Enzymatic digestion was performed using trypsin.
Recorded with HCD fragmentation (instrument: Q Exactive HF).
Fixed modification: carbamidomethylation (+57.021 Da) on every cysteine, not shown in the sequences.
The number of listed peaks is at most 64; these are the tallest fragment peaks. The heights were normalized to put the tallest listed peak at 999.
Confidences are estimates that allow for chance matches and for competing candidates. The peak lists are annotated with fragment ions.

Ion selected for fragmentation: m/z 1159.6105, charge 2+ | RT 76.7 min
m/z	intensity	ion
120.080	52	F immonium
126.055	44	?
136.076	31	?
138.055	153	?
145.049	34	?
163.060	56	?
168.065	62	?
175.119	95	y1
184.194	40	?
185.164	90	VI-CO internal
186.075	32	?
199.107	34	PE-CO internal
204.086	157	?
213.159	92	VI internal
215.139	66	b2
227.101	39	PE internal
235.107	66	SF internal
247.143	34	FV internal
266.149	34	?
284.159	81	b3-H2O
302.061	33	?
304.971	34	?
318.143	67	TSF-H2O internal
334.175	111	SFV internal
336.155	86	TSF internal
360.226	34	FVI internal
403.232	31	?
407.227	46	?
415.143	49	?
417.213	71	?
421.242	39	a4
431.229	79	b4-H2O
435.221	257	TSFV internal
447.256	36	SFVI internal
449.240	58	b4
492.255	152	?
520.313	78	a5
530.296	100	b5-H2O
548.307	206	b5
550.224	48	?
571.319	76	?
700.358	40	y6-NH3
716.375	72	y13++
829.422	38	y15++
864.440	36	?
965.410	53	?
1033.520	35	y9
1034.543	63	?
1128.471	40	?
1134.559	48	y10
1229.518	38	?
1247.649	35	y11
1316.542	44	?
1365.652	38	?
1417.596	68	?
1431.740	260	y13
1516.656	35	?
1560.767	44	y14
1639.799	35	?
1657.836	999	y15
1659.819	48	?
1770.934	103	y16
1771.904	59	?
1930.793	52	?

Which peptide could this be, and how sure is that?
ITSFVIPEPSLTSQTVQEVSR (confidence 99%)

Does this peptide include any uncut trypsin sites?
Zero.

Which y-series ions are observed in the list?
y1, y9, y10, y11, y13, y14, y15 and y16.